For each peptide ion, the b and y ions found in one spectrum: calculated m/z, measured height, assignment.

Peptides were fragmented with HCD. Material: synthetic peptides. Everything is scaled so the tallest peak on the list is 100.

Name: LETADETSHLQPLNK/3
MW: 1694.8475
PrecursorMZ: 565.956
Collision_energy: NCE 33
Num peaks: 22
147.113 21 y1
243.134 61 b2
261.156 54 y2
344.182 4 b3
374.240 7 y3
425.251 8 y7^2+
468.767 7 y8^2+
471.293 100 y4
519.291 11 y9^2+
583.812 11 y10^2+
599.351 9 y5
641.325 17 y11^2+
676.844 21 y12^2+
712.435 16 y6
718.357 2 b13^2+
727.368 45 y13^2+
791.889 10 y14^2+
849.494 13 y7
936.526 20 y8
1037.574 12 y9
1166.616 3 y10
1281.643 10 y11

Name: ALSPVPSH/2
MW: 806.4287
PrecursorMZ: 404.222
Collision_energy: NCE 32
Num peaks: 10
156.077 38 y1
185.128 25 b2
243.109 14 y2
268.645 19 y5^2+
272.160 4 b3
312.161 3 y6^2+
340.162 100 y3
439.230 13 y4
536.283 7 y5
623.315 7 y6

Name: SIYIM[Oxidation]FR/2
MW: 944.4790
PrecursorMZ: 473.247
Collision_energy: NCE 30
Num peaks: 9
175.119 5 y1
201.123 24 b2
291.657 1 y4^2+
322.187 6 y2
364.187 4 b3
373.189 9 y5^2+
469.223 29 y3
582.307 30 y4
745.370 100 y5

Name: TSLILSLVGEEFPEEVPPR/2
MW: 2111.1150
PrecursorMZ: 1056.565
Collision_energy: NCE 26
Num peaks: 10
369.224 100 y3
415.255 14 b4
823.431 43 y7
827.524 21 b8
970.499 36 y8
1099.542 21 y9
1142.630 7 b11
1228.584 14 y10
1285.606 71 y11
1384.674 29 y12

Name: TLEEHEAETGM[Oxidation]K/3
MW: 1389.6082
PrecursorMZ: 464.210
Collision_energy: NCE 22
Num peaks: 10
215.139 18 b2
351.170 2 y3
452.217 4 y4
459.703 8 y8^2+
524.224 7 y9^2+
581.260 3 y5
588.745 100 y10^2+
645.288 23 y11^2+
652.297 4 y6
781.340 2 y7

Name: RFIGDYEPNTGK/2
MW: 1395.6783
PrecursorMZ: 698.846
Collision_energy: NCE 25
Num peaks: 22
147.113 19 y1
204.134 23 y2
304.177 2 b2
305.182 20 y3
417.261 4 b3
419.225 3 y4
474.282 2 b4
516.278 77 y5
589.309 47 b5
597.283 9 b10^2+
625.794 2 b11^2+
645.320 5 y6
752.373 7 b6
808.384 34 y7
881.415 100 b7
978.468 2 b8
980.432 2 y9
1092.511 22 b9
1093.516 11 y10
1193.559 15 b10
1240.584 5 y11
1250.580 16 b11

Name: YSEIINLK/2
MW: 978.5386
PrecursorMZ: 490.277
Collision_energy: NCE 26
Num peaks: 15
147.113 8 y1
244.166 8 y4^2+
251.103 50 b2
260.197 9 y2
374.240 25 y3
380.145 17 b3
408.745 3 y7^2+
487.324 43 y4
493.229 9 b4
600.408 43 y5
606.313 2 b5
720.356 2 b6
729.451 100 y6
816.483 97 y7
833.440 5 b7